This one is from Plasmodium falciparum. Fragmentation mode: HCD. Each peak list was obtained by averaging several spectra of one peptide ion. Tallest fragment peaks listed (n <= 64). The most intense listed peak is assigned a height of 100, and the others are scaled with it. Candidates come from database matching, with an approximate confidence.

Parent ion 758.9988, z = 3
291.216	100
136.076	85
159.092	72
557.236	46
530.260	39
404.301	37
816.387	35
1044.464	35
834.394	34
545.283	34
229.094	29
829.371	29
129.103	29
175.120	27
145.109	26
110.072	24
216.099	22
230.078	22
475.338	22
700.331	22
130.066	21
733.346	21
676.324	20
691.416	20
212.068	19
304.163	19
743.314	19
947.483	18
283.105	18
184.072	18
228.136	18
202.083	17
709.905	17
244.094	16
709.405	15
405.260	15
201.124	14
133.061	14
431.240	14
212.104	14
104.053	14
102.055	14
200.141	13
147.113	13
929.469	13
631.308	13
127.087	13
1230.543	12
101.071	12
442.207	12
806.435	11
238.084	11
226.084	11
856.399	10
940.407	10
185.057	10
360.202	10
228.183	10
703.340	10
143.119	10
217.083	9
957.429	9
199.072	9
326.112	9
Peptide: (itraq4)-SQAGGMGTLWSQES(ph)TPEER
How sure: 0.80
Competing matches: (itraq4)-SQAGGMGTLWSQEST(ph)PEER (0.20)
Positional isomers that this scan does not fully resolve.
Annotation under the best match: immonium Q 101.071, immonium E 102.055, immonium M 104.053, cleaved tag 145.109, immonium W 159.092, y1 175.120, y2 304.163, b2 360.202, b3 431.240, y4 530.260, b5 545.283, y5 631.308, b6 676.324, y6-H3PO4 700.331, b7 733.346, b8-H2O 816.387, y7-H3PO4 829.371, b8 834.394, b9-H2O 929.469, b9 947.483, y8-H3PO4 957.429, y9-H3PO4 1044.464, y10-H3PO4 1230.543